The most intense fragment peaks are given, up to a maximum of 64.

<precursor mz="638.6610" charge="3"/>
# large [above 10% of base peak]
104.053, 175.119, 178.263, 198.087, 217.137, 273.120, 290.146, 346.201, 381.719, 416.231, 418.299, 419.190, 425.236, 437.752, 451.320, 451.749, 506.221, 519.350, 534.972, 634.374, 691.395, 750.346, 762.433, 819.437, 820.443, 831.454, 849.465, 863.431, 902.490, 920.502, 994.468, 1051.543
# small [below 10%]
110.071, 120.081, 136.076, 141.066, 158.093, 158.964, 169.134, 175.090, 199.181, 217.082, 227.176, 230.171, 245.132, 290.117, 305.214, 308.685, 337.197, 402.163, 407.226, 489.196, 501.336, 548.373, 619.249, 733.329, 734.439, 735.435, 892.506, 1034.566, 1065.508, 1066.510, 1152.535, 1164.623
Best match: [TMTpro]-LTDGASAMLIMSEDR
Reliability: confident, 99%
Competing matches: none
Formula: C73[13C]7H137N19[15N]2O28S2 | Mass error: +2.8 ppm | Intensity explained: 72% | From protein: Trifunctional enzyme subunit beta, mitochondrial (Hadhb, Q99JY0) | Protein positions: 312-326 | Organism: Mus musculus | Neutral mass: 1912.961 Da | Residues the ladder does not order: I10-M11
What each peak is: 175.119 y1 | 290.146 y2 | 419.190 y3 | 506.221 y4 | 750.346 y6 | 863.431 y7 | 994.468 y8 | 1065.508 y9 | 1152.535 y10 | 418.299 b1 | 519.350 b2 | 634.374 b3 | 691.395 b4 | 762.433 b5 | 849.465 b6 | 920.502 b7 | 1051.543 b8 | 1164.623 b9 | 158.093 y1-NH3 | 273.120 y2-NH3 | 402.163 y3-NH3 | 489.196 y4-NH3 | 619.249 y5-H2O | 501.336 b2-H2O | 831.454 b6-H2O | 902.490 b7-H2O | 734.439 a5 | 892.506 a7 | 199.181 internal LI-CO | 217.082 internal TD | 217.137 internal ML-CO | 227.176 internal LI | 245.132 internal ML | 290.117 internal SAM | 104.053 imm M | 305.214 intact tag

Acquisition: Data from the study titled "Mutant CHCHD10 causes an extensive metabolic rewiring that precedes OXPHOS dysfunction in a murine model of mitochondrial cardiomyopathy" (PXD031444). Biological source: Mus musculus. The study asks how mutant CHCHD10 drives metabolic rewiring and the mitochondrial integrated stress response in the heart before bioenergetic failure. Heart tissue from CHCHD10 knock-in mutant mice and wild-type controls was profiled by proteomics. The sample: material: heart. The sample was digested using trypsin. Instrument: Orbitrap Fusion Lumos (fragmentation by HCD).